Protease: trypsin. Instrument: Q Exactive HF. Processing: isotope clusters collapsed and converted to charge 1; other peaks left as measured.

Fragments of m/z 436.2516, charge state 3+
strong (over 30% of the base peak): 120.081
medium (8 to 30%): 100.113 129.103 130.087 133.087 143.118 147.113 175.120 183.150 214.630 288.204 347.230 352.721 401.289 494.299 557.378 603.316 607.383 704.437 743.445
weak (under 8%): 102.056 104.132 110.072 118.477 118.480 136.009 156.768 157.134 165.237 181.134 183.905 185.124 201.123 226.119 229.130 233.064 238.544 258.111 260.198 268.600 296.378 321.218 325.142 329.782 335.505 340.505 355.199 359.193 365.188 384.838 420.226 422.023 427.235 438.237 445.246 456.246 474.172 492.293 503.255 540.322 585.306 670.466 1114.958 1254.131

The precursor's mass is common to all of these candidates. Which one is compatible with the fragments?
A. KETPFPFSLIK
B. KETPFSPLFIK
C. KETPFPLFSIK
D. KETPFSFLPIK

(C)

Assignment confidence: very strong, 99%
Fragment matches: y1 (147.113), y2 (260.198), y3 (347.230), y4 (494.299), y5 (607.383), y6 (704.437), y6++ (352.721), b3 (359.193), b4 (456.246), b5 (603.316), y1-H2O (129.103), y1-NH3 (130.087), b4-H2O (438.237), b5-H2O (585.306), internal SI (201.123), internal PLFS (445.246), immonium E (102.056), immonium F (120.081)